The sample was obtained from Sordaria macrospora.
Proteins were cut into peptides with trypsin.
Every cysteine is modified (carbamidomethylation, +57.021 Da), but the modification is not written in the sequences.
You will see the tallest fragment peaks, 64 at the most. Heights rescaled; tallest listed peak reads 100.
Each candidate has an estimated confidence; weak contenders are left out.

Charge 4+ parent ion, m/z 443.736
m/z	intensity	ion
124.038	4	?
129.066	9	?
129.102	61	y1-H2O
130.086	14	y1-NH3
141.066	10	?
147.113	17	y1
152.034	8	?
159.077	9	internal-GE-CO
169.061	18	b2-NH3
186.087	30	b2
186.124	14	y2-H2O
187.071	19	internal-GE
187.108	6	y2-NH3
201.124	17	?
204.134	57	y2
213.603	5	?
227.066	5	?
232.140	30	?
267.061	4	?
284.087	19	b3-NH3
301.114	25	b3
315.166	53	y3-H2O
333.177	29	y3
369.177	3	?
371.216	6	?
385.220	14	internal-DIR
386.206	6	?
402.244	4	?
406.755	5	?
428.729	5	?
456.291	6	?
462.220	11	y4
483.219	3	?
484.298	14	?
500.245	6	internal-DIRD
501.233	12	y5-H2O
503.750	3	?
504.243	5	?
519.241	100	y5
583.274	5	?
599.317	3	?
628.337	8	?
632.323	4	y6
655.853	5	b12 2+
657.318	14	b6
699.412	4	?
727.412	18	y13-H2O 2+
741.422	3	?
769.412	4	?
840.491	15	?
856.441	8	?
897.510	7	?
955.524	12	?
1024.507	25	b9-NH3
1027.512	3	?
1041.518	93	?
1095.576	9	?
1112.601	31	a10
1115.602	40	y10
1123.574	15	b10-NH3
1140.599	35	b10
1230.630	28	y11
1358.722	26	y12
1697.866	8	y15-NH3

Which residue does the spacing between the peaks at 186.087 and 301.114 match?
The step is 115.027; aspartate (D) has residue mass 115.027 and matches it.

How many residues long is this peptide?
Number of residues: 16.

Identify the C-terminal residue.
K, lysine.

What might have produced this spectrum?
GQDIKDIRDVLGEEGK (99%)

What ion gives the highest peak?
m/z 519.241 represents y5, namely the last 5 residues (GEEGK), charge 1+.

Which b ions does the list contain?
b2, b3, b6, b10 and b12.